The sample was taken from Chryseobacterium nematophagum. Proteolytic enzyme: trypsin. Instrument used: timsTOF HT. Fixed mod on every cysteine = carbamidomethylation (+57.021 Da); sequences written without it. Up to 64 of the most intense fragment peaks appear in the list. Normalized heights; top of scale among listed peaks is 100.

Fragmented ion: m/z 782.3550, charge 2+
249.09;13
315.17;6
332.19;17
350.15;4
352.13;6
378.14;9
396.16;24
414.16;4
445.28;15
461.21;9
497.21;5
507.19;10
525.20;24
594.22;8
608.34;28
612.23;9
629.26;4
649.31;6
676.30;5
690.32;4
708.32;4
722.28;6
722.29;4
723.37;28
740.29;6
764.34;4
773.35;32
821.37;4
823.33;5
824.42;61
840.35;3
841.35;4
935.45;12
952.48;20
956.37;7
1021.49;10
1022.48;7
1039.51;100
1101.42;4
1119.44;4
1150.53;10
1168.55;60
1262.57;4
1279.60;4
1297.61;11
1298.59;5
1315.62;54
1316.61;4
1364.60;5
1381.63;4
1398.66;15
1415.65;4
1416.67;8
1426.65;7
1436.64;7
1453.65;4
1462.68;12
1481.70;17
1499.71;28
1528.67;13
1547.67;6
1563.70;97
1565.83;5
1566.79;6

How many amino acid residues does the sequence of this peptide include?
Residue count: 13.

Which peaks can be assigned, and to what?
1039.51 -> y9, 1563.70 -> parent, 824.42 -> y7, 1168.55 -> y10, 1315.62 -> y11, 773.35 -> parent-H2O++, 723.37 -> y6, 608.34 -> y5, 396.16 -> b3, 525.20 -> b4, 952.48 -> y8, 332.19 -> y3, 445.28 -> y4, 1398.66 -> y12-H2O, 249.09 -> b2, 935.45 -> y8-NH3, 1297.61 -> y11-H2O, 507.19 -> b4-H2O, 1021.49 -> y9-H2O, 461.21 -> b4-CH4SO, 378.14 -> b3-H2O, 612.23 -> b5, 1416.67 -> y12, 594.22 -> b5-H2O, 1022.48 -> y9-NH3, 956.37 -> b8, 722.28 -> b6-H2O, 315.17 -> y3-NH3, 649.31 -> y11-H2O++, 740.29 -> b6, 1298.59 -> y11-NH3, 497.21 -> a4, 823.33 -> b7-H2O, 676.30 -> b6-CH4SO, 841.35 -> b7, 1101.42 -> b9-H2O, 1119.44 -> b9

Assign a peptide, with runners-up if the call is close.
M[Oxidation]TFESQTN[Deamidated]YLNAK
Reliability: 99%

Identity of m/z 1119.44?
The ion observed at m/z 1119.44 is b9. It represents the first 9 residues (MTFESQTNY), charge 1+.

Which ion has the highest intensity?
That peak, m/z 1039.51, is y9: the last 9 residues (SQTNYLNAK), charge 1+.

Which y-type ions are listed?
y3, y4, y5, y6, y7, y8, y9, y10, y11 and y12.